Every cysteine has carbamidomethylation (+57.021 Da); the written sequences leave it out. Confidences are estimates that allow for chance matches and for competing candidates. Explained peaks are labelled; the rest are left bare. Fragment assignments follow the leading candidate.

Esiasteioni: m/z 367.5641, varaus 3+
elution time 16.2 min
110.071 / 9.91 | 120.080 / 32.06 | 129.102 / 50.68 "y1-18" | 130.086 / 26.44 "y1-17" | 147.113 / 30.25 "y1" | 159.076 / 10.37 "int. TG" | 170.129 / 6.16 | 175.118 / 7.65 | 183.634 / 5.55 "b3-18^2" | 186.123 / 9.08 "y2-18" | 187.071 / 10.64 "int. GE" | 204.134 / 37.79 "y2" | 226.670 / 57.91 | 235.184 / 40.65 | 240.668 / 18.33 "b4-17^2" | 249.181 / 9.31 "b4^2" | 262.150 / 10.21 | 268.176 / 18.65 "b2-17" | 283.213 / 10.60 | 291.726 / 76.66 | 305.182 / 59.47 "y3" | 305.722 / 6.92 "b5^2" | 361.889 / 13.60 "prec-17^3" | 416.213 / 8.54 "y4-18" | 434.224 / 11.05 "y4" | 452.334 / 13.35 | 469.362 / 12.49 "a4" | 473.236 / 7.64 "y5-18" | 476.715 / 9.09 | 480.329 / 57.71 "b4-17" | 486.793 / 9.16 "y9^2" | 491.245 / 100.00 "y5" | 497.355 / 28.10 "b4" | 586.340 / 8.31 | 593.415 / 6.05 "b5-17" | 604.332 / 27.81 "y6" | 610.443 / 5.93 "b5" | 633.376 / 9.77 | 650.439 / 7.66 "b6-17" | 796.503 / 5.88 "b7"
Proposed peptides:
- KRVLLGETGK (confident, 99%)
Modifications: none | Monoisotopic mass: 1099.6713 Da | Mass error: -0.8 ppm | Intensity explained: 67%

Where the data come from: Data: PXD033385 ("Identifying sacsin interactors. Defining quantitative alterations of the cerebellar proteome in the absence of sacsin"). The study covers Homo sapiens and Mus musculus. Experimental condition: strain: C57BL/6; material: cerebellum; genotype: wild type; extract: whole tissue lysate (8 M urea); method: Orbitrap Exploris 480. enzyme=trypsin. The spectra were recorded with HCD fragmentation.